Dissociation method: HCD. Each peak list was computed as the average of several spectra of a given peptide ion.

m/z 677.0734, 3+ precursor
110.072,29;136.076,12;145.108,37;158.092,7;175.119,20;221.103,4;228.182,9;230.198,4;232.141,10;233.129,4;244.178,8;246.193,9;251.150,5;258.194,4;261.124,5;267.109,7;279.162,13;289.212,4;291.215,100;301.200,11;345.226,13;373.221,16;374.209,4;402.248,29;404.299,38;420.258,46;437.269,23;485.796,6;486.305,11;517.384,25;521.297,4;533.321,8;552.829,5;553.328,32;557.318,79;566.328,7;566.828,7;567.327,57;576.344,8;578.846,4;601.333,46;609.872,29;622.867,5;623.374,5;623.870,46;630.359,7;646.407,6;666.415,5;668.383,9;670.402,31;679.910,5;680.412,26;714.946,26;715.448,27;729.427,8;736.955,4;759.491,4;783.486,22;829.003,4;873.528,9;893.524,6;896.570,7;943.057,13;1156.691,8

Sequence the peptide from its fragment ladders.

Precursor (3+) at m/z 677.0734: neutral mass 2028.198 Da.

y ions in order from the C-terminus, measured from water plus a proton (19.018):
y1 291.215: +272.197 = K(+144.10)
y2 420.258: +129.043 = E
y3 557.318: +137.060 = H
y4 670.402: +113.084 = L/I
y5 783.486: +113.084 = L/I
y6 896.570: +113.084 = L/I
y8 1156.691: +260.121 = perhaps L/I + M(+15.99), or P + Y (order unknown)
MH+ exceeds the last y ion by 872.51, corresponding to a gap (residues unknown)

Reading from the N-terminal end, the b series starts at a proton (1.007):
b1 244.178: +243.171 = V with the terminal +144.10
b2 373.221: +129.043 = E
b3 486.305: +113.084 = L/I
b4 601.333: +115.028 = D
b5 873.528: +272.195 = K(+144.10)

Combined: (itraq4)-VELDK(itraq4)<260.121>LLLHEK(itraq4). These steps give only the mass of each gap. L stands for leucine or isoleucine, which have the same mass.

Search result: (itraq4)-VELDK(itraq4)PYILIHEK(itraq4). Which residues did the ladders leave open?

260.121 Da is PY, whose residues add up to 260.116.
Total: 2028.198 Da calculated, 2028.198 Da from the precursor.

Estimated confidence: 99%
Assignments: 110.072 [Imm-H] | 136.076 [Imm-Y] | 145.108 [whole tag] | 233.129 [internal PY-28] | 244.178 [b1] | 251.150 [internal IH] | 261.124 [internal PY] | 267.109 [internal HE] | 279.162 [y3^2+] | 291.215 [y1] | 345.226 [a2] | 373.221 [b2] | 374.209 [internal PYI] | 402.248 [y2-18] | 420.258 [y2] | 437.269 [b5^2+] | 485.796 [b6^2+] | 486.305 [b3] | 533.321 [internal K(itraq4)PY] | 557.318 [y3] | 567.327 [b7^2+] | 578.846 [y8^2+] | 601.333 [b4] | 623.870 [b8^2+] | 630.359 [internal ELDK(itraq4)] | 646.407 [internal K(itraq4)PYI] | 670.402 [y4] | 680.412 [b9^2+] | 714.946 [y9^2+] | 715.448 [y9^2+ isotope] | 736.955 [b10^2+] | 783.486 [y5] | 829.003 [y11^2+] | 873.528 [b5] | 893.524 [y12^2+] | 896.570 [y6] | 1156.691 [y8]